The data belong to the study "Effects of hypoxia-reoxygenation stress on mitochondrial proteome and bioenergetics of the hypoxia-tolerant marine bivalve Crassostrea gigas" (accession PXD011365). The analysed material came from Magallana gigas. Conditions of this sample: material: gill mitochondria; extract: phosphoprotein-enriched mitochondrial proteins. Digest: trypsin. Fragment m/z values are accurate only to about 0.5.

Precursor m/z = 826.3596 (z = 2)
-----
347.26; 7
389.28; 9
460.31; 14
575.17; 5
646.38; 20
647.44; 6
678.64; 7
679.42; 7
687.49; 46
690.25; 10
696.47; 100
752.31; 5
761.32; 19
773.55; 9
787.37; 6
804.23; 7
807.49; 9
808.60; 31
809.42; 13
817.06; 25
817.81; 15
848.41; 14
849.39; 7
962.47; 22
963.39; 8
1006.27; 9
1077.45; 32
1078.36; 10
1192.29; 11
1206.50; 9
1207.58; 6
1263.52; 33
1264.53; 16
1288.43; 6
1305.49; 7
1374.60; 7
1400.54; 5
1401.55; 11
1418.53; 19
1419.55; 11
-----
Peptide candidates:
  MEQGEDNSDGELISK (99%)
Monoisotopic mass: 1650.7043 Da
Precursor mass error: +0.2 ppm
Explained intensity: 80%
Bonds covered: 11 of 14
Measured neutral mass: 1650.705 Da
Residues whose order the peaks leave open: M1-E2, G10-E11, S14-K15
Peak identities:
y3: 347.26
b3: 389.28
y4: 460.31
b5: 575.17
y6: 646.38
y6 isotope: 647.44
y13-H2O++: 687.49
b6: 690.25
y13++: 696.47
y7: 761.32
b7-NH3: 787.37
b7: 804.23
y8: 848.41
y8 isotope: 849.39
y9: 962.47
y9 isotope: 963.39
b9: 1006.27
y10: 1077.45
y10 isotope: 1078.36
b11: 1192.29
y11: 1206.50
y11 isotope: 1207.58
y12: 1263.52
y12 isotope: 1264.53
b12-NH3: 1288.43
b12: 1305.49
y13-NH3: 1374.60
b13-H2O: 1400.54
b13-NH3: 1401.55
b13: 1418.53
b13 isotope: 1419.55